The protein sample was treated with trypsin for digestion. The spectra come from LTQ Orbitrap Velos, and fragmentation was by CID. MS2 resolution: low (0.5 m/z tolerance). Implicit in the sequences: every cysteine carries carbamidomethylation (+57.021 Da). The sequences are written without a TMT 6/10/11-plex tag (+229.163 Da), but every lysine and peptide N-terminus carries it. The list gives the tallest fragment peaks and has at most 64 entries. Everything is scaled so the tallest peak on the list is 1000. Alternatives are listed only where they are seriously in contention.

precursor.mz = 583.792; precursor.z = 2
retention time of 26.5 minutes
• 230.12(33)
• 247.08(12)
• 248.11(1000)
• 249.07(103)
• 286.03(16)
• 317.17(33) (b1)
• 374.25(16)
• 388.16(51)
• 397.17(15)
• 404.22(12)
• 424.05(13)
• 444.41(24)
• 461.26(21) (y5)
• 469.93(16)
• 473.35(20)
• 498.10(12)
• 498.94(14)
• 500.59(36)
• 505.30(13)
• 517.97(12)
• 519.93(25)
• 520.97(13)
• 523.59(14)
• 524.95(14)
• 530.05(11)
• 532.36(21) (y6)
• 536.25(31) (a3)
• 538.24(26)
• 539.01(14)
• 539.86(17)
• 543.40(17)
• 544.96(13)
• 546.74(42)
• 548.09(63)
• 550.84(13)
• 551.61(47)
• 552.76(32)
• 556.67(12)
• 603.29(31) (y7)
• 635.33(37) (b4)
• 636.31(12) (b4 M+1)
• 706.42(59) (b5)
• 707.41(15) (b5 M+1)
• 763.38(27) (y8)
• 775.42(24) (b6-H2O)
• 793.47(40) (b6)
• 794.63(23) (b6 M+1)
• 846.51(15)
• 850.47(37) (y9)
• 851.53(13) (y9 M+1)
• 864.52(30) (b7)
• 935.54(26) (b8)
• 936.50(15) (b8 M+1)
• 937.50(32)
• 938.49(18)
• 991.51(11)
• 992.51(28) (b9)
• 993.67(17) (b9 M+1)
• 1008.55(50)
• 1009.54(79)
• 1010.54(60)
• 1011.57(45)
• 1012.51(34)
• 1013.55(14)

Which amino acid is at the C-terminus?
The residue is arginine (R).

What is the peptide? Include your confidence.
SSCAASAAGR, 99%